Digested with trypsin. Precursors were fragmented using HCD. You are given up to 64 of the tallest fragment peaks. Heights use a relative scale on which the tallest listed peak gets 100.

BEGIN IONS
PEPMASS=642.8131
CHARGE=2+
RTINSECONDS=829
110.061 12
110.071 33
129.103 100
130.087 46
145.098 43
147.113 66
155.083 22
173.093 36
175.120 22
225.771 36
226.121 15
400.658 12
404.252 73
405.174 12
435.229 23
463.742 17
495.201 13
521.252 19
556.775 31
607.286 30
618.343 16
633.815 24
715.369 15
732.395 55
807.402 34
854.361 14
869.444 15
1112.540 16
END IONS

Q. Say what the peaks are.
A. 147.113 -> y1 +K | 404.252 -> y4 +SGL | 618.343 -> y6 +VD | 732.395 -> y7 +N | 869.444 -> y8 +H | 435.229 -> y8^2 | 463.742 -> y9^2 +G | 521.252 -> y10^2 +D | 1112.540 -> y11 +A | 556.775 -> y11^2 | 607.286 -> y12^2 +T | 173.093 -> b2 +AT | 129.103 -> y1-18 | 130.087 -> y1-17 | 715.369 -> y7-17 | 155.083 -> b2-18 | 226.121 -> b3-18 | 145.098 -> a2 | 633.815 -> precursor-18^2 | 110.071 -> immonium H

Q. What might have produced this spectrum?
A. ATADGHNVDSGLK (prob. 0.99)